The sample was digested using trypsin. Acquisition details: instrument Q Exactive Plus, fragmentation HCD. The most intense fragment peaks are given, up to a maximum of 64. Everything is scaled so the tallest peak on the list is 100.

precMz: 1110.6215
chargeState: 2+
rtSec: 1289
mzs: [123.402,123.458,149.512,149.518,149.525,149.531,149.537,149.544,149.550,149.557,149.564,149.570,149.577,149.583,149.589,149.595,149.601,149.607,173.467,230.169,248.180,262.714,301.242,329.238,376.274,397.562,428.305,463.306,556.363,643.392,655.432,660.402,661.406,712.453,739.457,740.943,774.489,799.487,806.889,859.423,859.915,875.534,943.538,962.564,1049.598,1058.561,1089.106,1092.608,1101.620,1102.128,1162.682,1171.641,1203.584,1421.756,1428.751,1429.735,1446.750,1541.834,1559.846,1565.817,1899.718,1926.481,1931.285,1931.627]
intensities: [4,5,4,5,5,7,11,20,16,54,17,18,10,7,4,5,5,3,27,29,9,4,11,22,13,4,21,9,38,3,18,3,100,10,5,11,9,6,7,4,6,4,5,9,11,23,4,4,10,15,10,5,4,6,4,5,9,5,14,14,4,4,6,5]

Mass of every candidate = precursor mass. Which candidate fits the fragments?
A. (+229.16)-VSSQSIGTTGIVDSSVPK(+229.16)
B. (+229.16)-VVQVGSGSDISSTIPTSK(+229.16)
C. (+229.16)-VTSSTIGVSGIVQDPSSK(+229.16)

B fits best.

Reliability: almost certain
Peaks accounted for: 230.169 [tag ion]; 301.242 [a1]; 329.238 [b1]; 376.274 [y1]; 428.305 [b2]; 463.306 [y2]; 556.363 [b3]; 643.392 [y4-H2O]; 655.432 [b4]; 661.406 [y4]; 712.453 [b5]; 774.489 [y5]; 799.487 [b6]; 875.534 [y6]; 943.538 [b8]; 962.564 [y7]; 1049.598 [y8]; 1058.561 [b9]; 1101.620 [precursor-H2O 2+]; 1102.128 [precursor-H2O 2+ isotope]; 1162.682 [y9]; 1171.641 [b10]; 1421.756 [y12]; 1428.751 [b13-H2O]; 1429.735 [b13-NH3]; 1446.750 [b13]; 1541.834 [b14-H2O]; 1559.846 [b14]; 1565.817 [y14]